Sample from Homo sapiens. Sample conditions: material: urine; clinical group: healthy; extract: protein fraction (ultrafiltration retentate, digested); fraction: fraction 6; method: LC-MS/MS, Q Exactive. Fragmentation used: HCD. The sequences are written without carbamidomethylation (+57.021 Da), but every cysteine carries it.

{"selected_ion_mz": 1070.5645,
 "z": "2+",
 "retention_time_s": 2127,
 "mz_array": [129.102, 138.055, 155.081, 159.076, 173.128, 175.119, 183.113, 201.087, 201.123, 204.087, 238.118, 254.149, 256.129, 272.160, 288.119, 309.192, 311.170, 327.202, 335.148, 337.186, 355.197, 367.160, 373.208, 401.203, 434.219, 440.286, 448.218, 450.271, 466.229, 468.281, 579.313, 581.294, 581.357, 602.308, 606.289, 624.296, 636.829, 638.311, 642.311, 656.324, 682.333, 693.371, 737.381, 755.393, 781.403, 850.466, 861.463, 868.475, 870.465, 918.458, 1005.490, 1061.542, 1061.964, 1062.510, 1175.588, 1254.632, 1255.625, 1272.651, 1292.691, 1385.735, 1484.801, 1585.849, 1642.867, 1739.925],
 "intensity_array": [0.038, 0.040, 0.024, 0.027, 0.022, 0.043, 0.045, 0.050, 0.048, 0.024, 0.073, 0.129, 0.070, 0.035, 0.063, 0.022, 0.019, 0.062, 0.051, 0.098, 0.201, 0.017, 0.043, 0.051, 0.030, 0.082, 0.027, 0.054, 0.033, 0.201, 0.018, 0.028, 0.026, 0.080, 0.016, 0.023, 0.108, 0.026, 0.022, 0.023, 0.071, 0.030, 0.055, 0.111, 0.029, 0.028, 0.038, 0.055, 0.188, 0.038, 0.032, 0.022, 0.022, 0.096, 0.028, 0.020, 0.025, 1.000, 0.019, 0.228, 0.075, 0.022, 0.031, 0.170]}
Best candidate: ISAEPGTVIPLGSHVTFVCR, high
Mass error: -0.1 ppm
Matched intensity: 82%
From protein: Leukocyte-associated immunoglobulin-like receptor 1 (LAIR1, Q6GTX8)
Residues: 31-50
Measured neutral mass: 2139.114 Da
Stretches of unproven order: I1-S2, T16-F17
Matched peaks: y11 at 1272.651; y12 at 1385.735; internal PGTV at 355.197; internal PGTVI at 468.281; y16++ at 870.465; y16 at 1739.925; b3-H2O at 254.149; b8 at 755.393; y11++ at 636.829; y9 at 1062.510; y13 at 1484.801; internal PGT-H2O at 238.118; y5 at 682.333; internal PGT at 256.129; internal SAE at 288.119; b9 at 868.475; b8-H2O at 737.381; b4 at 401.203; y2 at 335.148; internal AE at 201.087; b2 at 201.123; b2-H2O at 183.113; a4 at 373.208; y1 at 175.119; y7 at 918.458; y16-H2O++ at 861.463; b3 at 272.160; y8 at 1005.490; y15 at 1642.867; y12++ at 693.371; y3 at 434.219; y6 at 781.403; b9-H2O at 850.466; y10 at 1175.588; internal SA at 159.076; b7-H2O at 638.311; y11-NH3 at 1255.625; internal PG at 155.081; b7 at 656.324; a2 at 173.128; y14 at 1585.849; y11-H2O at 1254.632